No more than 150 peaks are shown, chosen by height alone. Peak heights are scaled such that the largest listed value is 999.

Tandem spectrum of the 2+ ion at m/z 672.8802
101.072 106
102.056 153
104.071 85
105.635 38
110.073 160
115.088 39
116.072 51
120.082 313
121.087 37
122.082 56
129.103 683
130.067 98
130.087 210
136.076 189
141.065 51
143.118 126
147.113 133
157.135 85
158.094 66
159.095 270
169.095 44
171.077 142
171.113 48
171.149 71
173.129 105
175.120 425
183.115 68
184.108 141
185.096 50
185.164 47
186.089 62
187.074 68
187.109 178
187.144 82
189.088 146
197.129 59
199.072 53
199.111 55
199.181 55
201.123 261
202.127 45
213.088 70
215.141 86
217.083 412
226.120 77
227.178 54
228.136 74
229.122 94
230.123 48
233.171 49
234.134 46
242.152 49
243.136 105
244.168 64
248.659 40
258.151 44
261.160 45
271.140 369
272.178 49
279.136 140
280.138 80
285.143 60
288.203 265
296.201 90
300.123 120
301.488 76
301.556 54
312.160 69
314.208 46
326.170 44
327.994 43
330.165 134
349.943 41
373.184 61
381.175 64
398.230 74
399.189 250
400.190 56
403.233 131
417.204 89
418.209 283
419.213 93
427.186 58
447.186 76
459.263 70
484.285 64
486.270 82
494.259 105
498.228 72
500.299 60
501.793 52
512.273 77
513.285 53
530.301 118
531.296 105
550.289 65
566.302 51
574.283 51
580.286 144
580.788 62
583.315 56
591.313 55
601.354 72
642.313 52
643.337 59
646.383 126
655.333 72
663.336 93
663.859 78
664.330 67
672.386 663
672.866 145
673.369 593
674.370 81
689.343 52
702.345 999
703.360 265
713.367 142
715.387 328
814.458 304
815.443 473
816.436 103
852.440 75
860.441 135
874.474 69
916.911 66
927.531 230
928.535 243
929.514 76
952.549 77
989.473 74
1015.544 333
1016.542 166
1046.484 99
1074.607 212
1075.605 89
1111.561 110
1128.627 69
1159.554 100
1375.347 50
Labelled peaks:
| m/z | ion |
|---|---|
| 175.120 | y1 |
| 459.263 | y4 |
| 530.301 | y5 |
| 601.354 | y6 |
| 715.387 | y7 |
| 814.458 | y8 |
| 927.531 | y9 |
| 1074.607 | y10 |
| 271.140 | b2 |
| 418.209 | b3 |
| 531.296 | b4 |
| 815.443 | b7 |
| 158.094 | y1-NH3 |
| 513.285 | b4-H2O |
| 129.103 | a1 |
| 663.859 | prec-H2O++ |
| 242.152 | internal AGI |
| 120.082 | F immonium |
| 121.087 | F immonium iso1 |
| 419.213 | b3 iso1 |
| 928.535 | y9 iso1 |
| 1075.605 | y10 iso1 |
Best match: [+57.0215]-VNFLVNAAGINR
Estimated probability: 65%
Could also be: none close
Precursor neutral mass: 1343.746 Da

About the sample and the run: Material from Homo sapiens was analysed. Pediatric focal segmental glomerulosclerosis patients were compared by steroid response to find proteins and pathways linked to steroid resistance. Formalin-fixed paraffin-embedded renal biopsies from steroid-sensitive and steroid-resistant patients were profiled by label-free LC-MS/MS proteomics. The sample: material: kidney biopsy, formalin-fixed paraffin-embedded; clinical group: focal segmental glomerulosclerosis (children). Proteins were proteolysed with trypsin. Measured on Q Exactive HF (HCD).